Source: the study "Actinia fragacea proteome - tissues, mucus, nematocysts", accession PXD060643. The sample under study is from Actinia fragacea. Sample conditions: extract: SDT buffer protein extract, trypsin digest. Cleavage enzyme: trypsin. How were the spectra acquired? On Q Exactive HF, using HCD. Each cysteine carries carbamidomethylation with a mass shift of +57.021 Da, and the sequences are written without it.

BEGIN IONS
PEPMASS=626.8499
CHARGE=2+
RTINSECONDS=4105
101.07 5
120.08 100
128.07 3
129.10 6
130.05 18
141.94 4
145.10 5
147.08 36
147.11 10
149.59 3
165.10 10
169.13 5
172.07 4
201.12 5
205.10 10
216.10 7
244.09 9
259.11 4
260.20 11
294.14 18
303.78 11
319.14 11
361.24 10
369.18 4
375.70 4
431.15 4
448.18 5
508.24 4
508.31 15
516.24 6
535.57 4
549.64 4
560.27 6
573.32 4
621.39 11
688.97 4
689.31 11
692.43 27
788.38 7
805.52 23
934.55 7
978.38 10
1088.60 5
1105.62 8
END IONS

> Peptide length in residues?
11 residues.

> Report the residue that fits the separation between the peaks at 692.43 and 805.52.
Here the gap is 113.09, a match for leucine or isoleucine (L/I) with its residue mass of 113.08.

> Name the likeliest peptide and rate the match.
FGNELALFTLK
Probability: 0.99

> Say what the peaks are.
immonium F = 120.08 | y1-H2O = 129.10 | y1 = 147.11 | int(GN) = 172.07 | b2 = 205.10 | int(NE-CO) = 216.10 | int(NE) = 244.09 | y2 = 260.20 | b3 = 319.14 | y3 = 361.24 | b4-NH3 = 431.15 | b4 = 448.18 | y4 = 508.31 | y5 = 621.39 | y6 = 692.43 | y7 = 805.52 | y8 = 934.55 | y10-NH3 = 1088.60 | y10 = 1105.62

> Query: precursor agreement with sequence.
Error in ppm: -0.9 (calculated m/z 626.8504).